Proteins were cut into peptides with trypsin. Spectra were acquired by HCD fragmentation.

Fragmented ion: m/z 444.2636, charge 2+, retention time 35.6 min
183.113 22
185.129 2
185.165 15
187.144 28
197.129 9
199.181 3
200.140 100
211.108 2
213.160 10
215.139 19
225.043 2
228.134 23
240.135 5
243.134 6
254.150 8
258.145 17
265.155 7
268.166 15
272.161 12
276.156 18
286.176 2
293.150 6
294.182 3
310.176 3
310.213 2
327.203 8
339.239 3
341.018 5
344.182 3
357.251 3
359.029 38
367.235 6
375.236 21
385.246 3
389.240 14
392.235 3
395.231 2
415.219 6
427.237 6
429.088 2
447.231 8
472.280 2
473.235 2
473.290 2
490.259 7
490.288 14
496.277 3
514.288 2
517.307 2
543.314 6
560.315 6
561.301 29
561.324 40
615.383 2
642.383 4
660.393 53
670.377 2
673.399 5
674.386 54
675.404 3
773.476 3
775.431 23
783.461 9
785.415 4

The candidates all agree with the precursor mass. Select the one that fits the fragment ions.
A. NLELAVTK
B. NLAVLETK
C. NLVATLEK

Answer: C, NLVATLEK.

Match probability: 99%
Annotation: [(185.17, "internal LV-CO"), (187.14, "internal TL-CO"), (197.13, "internal TL-H2O"), (200.14, "a2"), (211.11, "b2-NH3"), (213.16, "internal LV"), (215.14, "internal TL"), (228.13, "b2"), (243.13, "internal LE"), (258.15, "y2-H2O"), (268.17, "internal ATL-H2O"), (272.16, "y5-H2O²⁺"), (276.16, "y2"), (286.18, "internal ATL"), (310.18, "b3-NH3"), (327.20, "b3"), (344.18, "internal TLE"), (385.25, "internal LVAT"), (389.24, "y3"), (415.22, "internal ATLE"), (472.28, "y4-H2O"), (490.29, "y4"), (543.31, "y5-H2O"), (561.32, "y5"), (642.38, "y6-H2O"), (660.39, "y6"), (773.48, "y7")]